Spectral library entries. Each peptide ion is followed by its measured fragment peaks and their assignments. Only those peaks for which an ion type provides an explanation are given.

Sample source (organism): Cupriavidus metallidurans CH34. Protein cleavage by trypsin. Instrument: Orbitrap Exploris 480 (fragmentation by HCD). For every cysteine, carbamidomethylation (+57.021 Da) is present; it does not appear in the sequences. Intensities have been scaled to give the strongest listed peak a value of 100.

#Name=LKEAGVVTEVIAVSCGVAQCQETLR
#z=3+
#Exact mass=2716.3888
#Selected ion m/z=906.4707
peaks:
218.060 : 10 [internal CG],
305.089 : 13 [internal SCG],
317.129 : 10 [internal CGV],
389.249 : 20 [y3],
513.795 : 13 [b10^2],
518.292 : 12 [y4],
598.361 : 15 [b6],
646.354 : 16 [y5],
697.426 : 13 [b7],
806.380 : 47 [y6],
917.415 : 15 [y7-NH3],
927.516 : 21 [b9],
934.441 : 48 [y7],
988.452 : 12 [y8-NH3],
1005.476 : 100 [y8],
1026.576 : 36 [b10],
1104.547 : 17 [y9],
1139.664 : 17 [b11],
1161.569 : 44 [y10],
1210.700 : 22 [b12],
1321.592 : 30 [y11],
1408.631 : 56 [y12],
1507.691 : 12 [y13],
1578.710 : 12 [y14]
$$$$
Conf.: confident

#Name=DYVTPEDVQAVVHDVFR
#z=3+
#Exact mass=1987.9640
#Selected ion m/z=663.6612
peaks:
158.093 : 15 [y1-NH3],
175.119 : 69 [y1],
251.103 : 100 [a2],
279.097 : 58 [b2],
342.129 : 45 [internal PED],
673.346 : 22 [y5],
755.886 : 21 [y13^2],
772.407 : 28 [y6],
854.444 : 15 [y7-NH3],
871.487 : 21 [y7],
942.512 : 29 [y8],
1070.580 : 25 [y9]
$$$$
Conf.: confident